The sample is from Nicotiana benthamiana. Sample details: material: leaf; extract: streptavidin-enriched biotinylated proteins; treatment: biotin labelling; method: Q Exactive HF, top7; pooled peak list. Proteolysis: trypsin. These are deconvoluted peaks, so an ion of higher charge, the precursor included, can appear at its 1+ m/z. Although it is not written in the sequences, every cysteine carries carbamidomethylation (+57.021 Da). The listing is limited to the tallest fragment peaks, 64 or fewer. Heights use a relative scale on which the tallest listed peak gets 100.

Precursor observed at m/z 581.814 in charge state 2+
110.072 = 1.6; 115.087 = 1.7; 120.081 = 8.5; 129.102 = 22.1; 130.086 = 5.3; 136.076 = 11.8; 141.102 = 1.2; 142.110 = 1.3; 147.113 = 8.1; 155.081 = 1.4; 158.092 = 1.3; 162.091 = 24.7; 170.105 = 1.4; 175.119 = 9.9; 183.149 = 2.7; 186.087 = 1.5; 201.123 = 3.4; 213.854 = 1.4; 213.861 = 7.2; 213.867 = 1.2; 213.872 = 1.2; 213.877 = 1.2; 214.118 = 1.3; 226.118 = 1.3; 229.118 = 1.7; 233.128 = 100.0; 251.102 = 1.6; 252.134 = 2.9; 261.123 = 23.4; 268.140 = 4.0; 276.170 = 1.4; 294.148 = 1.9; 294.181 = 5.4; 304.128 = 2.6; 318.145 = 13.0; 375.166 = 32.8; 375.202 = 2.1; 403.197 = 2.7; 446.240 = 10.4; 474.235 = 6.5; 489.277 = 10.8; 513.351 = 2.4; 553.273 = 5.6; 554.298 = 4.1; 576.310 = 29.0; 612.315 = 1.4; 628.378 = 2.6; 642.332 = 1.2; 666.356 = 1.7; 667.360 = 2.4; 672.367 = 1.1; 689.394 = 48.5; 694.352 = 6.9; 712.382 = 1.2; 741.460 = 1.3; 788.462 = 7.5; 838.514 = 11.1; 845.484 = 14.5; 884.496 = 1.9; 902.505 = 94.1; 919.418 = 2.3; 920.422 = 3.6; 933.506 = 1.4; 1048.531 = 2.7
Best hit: PYGGVLSGSAVR (0.85)
Share of listed intensity explained: 71% | Observed mass: 1161.613 Da | Order taken from the database: P1-Y2, G8-V11
Matched peaks: 136.08 [imm(Y)], 158.09 [y1-NH3], 175.12 [y1], 201.12 [int. LS], 214.12 [int. GGV], 233.13 [a2], 261.12 [b2], 318.15 [b3], 375.17 [b4], 446.24 [a5], 474.24 [b5], 489.28 [y5], 576.31 [y6], 672.37 [y7-NH3], 689.39 [y7], 788.46 [y8], 845.48 [y9], 884.50 [y10-H2O], 902.51 [y10]